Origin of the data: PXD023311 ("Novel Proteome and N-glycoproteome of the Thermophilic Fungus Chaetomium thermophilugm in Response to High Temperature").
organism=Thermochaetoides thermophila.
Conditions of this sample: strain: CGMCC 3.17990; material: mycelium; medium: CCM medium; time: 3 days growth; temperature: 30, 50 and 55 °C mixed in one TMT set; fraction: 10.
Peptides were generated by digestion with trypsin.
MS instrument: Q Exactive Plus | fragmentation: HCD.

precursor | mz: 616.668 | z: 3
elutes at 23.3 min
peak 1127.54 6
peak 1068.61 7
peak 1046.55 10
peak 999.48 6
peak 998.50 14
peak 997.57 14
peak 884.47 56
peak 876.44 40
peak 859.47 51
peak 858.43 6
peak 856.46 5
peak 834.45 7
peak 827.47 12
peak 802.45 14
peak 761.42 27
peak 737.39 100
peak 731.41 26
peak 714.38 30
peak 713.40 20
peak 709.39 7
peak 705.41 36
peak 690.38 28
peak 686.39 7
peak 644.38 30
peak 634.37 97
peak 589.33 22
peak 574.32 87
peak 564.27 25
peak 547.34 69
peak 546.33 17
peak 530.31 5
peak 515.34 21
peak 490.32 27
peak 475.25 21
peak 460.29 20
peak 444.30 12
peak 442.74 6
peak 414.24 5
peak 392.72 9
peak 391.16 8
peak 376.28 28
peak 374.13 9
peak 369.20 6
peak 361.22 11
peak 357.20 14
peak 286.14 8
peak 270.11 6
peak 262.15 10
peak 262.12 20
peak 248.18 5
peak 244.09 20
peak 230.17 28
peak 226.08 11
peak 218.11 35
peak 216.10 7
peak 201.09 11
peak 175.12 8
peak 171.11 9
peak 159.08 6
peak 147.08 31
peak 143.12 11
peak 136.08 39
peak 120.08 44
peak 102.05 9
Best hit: [+229.1629]-TLAESAGLDATEVVSR
Est. probability: 0.99
Modified residues: a TMT 6/10/11-plex tag on the N-terminus
Monoisotopic mass: 1846.9839 Da
Intensity explained: 29%
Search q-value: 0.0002
Protein: T-complex protein 1 subunit theta-like protein (CTHT_0026160, G0S6B5)
Stretches of unproven order: T1-L2
Identified fragments: Imm-E at 102.05, y(1)+ at 175.12, int SAG at 216.10, cleaved tag at 230.17, y(2)+ at 262.15, int GLD at 286.14, y(3)+ at 361.22, b(2)+ at 444.30, y(4)+ at 460.29, b(3)+ at 515.34, y(5)+ at 589.33, b(4)+ at 644.38, y(6)+ at 690.38, b(5)-H2O+ at 713.40, b(5)+ at 731.41, y(7)+ at 761.42, b(6)+ at 802.45, y(8)-H2O+ at 858.43, b(7)+ at 859.47, y(8)+ at 876.44, y(10)+ at 1046.55